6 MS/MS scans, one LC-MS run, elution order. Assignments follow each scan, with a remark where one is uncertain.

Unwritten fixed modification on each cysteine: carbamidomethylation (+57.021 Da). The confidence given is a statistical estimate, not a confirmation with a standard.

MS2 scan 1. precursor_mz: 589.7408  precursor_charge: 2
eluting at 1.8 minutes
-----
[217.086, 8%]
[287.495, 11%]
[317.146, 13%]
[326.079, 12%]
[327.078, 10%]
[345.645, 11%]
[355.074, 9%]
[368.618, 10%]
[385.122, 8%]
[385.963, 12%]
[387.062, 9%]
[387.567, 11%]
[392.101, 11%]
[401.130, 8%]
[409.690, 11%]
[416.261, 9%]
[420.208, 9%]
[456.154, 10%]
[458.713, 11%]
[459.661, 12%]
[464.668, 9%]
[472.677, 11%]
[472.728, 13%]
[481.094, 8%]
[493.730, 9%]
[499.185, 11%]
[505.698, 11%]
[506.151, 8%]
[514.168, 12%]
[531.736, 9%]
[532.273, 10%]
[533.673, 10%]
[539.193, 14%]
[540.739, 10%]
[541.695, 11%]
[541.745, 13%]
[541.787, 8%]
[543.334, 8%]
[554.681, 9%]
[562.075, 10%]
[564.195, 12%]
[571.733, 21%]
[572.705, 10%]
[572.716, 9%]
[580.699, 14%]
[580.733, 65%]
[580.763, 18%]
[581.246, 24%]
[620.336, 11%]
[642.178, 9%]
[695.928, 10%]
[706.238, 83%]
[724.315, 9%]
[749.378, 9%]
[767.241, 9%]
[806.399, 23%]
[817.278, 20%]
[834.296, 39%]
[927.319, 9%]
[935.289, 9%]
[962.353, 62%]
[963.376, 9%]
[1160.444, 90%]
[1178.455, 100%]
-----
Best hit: EY[Phospho]GETESKR
Assignment confidence: 90%
Assignments: y5 620.336, y6 749.378, y7 806.399, b2-H2O 355.074, b5-H2O 642.178, prec-H2O++ 580.733

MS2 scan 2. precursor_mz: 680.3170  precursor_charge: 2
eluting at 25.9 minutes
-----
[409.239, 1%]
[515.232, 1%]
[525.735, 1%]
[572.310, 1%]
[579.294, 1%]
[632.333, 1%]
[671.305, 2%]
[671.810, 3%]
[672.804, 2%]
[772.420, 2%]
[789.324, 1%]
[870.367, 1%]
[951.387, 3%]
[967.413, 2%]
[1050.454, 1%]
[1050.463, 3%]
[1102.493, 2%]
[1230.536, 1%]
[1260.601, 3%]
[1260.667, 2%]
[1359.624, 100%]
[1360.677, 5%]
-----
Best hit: KESY[Phospho]SIYVYK
Assignment confidence: 80%
Could also be: KES[Phospho]YSIYVYK (5%)
Positional isomers that this scan does not fully resolve.
Assignments for the first candidate: y3 409.239, y4 572.310, y6 772.420, y8 1102.493, b7 951.387, b8 1050.454, b8++ 525.735, prec-H2O++ 671.305, prec-NH3++ 671.810, prec 1359.624

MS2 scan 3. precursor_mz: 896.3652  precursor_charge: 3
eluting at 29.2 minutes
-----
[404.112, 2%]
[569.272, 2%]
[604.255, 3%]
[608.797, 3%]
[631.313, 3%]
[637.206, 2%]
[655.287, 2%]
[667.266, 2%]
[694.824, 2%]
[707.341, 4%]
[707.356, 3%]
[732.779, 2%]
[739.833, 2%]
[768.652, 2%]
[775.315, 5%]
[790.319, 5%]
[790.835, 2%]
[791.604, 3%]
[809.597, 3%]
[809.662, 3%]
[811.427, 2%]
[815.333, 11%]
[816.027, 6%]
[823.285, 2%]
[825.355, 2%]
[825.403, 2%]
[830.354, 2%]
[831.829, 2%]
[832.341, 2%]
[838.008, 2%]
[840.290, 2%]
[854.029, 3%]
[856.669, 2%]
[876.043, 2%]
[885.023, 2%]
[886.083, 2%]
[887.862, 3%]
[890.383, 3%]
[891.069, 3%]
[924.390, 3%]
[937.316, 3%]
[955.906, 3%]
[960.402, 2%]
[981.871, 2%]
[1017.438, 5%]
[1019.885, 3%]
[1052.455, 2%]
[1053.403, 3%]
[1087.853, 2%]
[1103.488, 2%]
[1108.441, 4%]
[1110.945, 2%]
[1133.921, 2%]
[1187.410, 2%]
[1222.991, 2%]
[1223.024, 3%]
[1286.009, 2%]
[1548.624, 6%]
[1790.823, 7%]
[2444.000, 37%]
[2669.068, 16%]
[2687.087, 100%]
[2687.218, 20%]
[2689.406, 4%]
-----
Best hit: ENPY[Phospho]ANAGKNPDEVSY[Phospho]AGDNFVR
Assignment confidence: 85%
Could also be: ENPY[Phospho]ANAGKNPDEVS[Phospho]YAGDNFVR (5%)
Positional isomers that this scan does not fully resolve.
Assignments for the first candidate: y6 707.341, y9 1108.441, y10++ 604.255, y13 1548.624, y14++ 831.829, y16++ 924.390, y19++ 1052.455, y21 2444.000, y21+++ 815.333, b7 840.290, b14++ 790.319, b20++ 1133.921, b5-H2O 637.206, b12-H2O++ 667.266, b17-H2O++ 981.871

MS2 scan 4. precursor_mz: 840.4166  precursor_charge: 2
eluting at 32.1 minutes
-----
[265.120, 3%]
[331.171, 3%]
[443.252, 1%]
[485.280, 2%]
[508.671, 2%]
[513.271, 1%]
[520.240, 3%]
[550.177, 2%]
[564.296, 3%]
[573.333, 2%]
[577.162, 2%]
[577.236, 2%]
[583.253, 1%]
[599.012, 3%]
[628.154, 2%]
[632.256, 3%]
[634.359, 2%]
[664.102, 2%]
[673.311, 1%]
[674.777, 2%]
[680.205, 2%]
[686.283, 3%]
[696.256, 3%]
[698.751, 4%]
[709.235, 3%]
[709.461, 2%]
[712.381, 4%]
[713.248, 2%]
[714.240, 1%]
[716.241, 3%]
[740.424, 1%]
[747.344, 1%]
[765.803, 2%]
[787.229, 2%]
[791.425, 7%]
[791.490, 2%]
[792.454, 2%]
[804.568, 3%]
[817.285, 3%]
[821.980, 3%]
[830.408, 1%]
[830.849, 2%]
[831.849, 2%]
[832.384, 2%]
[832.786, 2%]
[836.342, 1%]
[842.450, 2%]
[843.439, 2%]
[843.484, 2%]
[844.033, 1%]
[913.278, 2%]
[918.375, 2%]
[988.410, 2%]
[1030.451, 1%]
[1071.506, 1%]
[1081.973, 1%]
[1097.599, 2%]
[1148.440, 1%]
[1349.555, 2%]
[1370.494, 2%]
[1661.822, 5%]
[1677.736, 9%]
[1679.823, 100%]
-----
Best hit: LREVIEIEDAS[Phospho]PTK
Assignment confidence: 50%
Could also be: LREVIEIEDASPT[Phospho]K (10%)
Positional isomers that this scan does not fully resolve.
Assignments for the first candidate: y5 583.253, b6 740.424, b9 1097.599, y5-H3PO4 485.280, prec-H3PO4++ 791.425, prec 1679.823

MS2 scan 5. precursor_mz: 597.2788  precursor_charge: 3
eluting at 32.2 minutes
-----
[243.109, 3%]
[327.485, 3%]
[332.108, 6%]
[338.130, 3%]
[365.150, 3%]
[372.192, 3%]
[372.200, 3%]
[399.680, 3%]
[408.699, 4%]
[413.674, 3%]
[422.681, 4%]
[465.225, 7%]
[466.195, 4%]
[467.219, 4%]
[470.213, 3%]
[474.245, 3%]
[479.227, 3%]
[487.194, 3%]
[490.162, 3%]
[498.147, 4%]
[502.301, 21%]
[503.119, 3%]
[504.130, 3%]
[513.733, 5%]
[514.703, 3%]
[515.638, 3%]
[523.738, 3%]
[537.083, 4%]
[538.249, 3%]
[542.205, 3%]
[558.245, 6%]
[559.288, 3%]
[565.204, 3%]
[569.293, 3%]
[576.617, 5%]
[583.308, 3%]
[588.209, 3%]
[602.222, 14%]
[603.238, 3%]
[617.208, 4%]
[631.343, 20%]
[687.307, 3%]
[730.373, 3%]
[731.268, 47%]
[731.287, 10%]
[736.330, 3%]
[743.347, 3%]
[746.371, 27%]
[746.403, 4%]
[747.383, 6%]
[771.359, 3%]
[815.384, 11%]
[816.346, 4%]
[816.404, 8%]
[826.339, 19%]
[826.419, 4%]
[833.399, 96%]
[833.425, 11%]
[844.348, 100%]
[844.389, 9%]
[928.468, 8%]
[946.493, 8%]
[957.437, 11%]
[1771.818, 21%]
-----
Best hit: TKEY[Phospho]ELLSDELNQK
Assignment confidence: 99%
Assignments: y4 502.301, y5 631.343, y6 746.371, y7 833.399, y8 946.493, b4 602.222, b5 731.268, b6 844.348, b6++ 422.681, b7 957.437, b7++ 479.227, y3-NH3 372.192, y7-H2O 815.384, y8-H2O 928.468, y8-NH3++ 465.225, b6-H2O 826.339, b6-H2O++ 413.674, b7-H2O++ 470.213, b8-H2O++ 513.733, int(NQ) 243.109, int(SDE) 332.108

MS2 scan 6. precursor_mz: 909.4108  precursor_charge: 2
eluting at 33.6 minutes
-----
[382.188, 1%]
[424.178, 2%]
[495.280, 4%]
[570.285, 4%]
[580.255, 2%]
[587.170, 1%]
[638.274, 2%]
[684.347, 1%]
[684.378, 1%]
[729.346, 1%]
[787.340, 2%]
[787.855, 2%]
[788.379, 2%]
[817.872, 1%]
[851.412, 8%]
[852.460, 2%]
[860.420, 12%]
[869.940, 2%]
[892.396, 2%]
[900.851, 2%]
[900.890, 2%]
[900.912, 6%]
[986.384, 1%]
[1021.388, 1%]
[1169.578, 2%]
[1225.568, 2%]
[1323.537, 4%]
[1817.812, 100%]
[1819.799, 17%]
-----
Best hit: LMHLTS[Phospho]EELNPNPDK
Assignment confidence: 55%
Could also be: LMHLT[Phospho]SEELNPNPDK (30%)
Positional isomers that this scan does not fully resolve.
Assignments for the first candidate: y5 570.285, y11 1323.537, y13++ 787.340, b3 382.188, b4 495.280, b8 1021.388, y11-H3PO4 1225.568, prec-H3PO4++ 860.420, prec-NH3++ 900.890, prec 1817.812

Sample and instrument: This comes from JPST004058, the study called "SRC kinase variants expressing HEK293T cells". Sample origin: Homo sapiens. The protease here was trypsin.